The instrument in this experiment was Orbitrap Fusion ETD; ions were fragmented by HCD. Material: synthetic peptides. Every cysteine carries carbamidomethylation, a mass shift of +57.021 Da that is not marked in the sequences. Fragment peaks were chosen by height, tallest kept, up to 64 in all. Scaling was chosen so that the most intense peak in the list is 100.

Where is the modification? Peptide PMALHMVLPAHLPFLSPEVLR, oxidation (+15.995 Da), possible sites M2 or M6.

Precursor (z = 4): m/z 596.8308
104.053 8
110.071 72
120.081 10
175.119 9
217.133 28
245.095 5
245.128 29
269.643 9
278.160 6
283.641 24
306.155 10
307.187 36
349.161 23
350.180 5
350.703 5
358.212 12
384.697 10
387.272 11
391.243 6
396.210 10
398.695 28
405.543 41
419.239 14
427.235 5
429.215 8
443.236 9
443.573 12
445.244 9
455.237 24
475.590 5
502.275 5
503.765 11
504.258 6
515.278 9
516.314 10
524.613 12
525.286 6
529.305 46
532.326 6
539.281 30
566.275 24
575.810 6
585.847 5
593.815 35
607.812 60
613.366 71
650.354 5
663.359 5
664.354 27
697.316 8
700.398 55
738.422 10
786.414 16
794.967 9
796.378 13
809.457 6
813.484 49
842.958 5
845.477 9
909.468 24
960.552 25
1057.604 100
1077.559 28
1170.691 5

Checked against b5++ at 283.641, b4 at 429.215 and b5 at 566.275: M2 fits, no fit for M6. The location is M2: PM(ox)ALHMVLPAHLPFLSPEVLR.

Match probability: 99%
Labelled peaks: {"104.053": "imm M", "110.071": "imm H", "120.081": "imm F", "175.119": "y1", "217.133": "internal-PF-CO", "245.095": "b2", "245.128": "internal-PF", "283.641": "b5++", "306.155": "internal-PAH", "307.187": "y5++", "349.161": "b6++", "350.703": "y6++", "358.212": "internal-LPF", "387.272": "y3", "398.695": "b7++", "405.543": "b11+++", "419.239": "internal-LPAH", "429.215": "b4", "443.236": "b12+++", "443.573": "b12+++ iso1", "445.244": "internal-PFLS", "455.237": "b8++", "475.590": "b13+++", "502.275": "b5-CH4SO", "503.765": "b9++", "504.258": "b9++ iso1", "516.314": "y4", "524.613": "b14+++", "529.305": "y9++", "539.281": "b10++", "566.275": "b5", "585.847": "y10++", "607.812": "b11++", "613.366": "y5", "663.359": "internal-PAHLPF", "664.354": "b12++", "697.316": "b6", "700.398": "y6", "738.422": "y13++", "786.414": "b14++", "794.967": "y14++", "796.378": "b7", "813.484": "y7", "842.958": "b15++", "845.477": "b8-CH4SO", "909.468": "b8", "960.552": "y8", "1057.604": "y9", "1077.559": "b10", "1170.691": "y10"}